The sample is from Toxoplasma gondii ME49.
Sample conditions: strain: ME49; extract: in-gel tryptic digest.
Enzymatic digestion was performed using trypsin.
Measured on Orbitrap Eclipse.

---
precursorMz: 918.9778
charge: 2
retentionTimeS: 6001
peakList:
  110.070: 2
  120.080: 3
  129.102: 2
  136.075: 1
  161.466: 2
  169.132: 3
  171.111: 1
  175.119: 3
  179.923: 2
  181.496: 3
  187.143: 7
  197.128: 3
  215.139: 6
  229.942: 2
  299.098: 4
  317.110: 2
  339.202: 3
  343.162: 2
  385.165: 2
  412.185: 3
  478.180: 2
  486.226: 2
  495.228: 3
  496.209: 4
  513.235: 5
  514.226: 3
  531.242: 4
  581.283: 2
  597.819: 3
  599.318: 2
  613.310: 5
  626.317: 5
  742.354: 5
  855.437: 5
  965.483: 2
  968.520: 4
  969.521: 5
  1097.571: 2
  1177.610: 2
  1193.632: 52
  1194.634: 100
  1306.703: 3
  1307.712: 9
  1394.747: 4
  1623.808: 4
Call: TLDNSLPQLLEYQFR
Confidence: 0.99
Modifications: none; Molecular formula: C83H129N21O26; Share of listed intensity explained: 40%; From protein: Transmembrane protein (TGME49_258462, S8F3Y2); Protein's organism: Toxoplasma gondii; Neutral mass: 1835.941 Da; Stretches of unproven order: T1-L2, D3-S5, P7-Q8, Y12-F14
Assignments: 120.080 immonium F; 136.075 immonium Y; 175.119 y1+; 187.143 a2+; 197.128 b2-H2O+; 215.139 b2+; 299.098 int DNS-H2O; 317.110 int DNS; 339.202 int LPQ; 343.162 int LDN; 513.235 b5-H2O+; 531.242 b5+; 613.310 y4+; 626.317 b6-H2O+; 742.354 y5+; 855.437 y6+; 968.520 y7+; 1193.632 y9+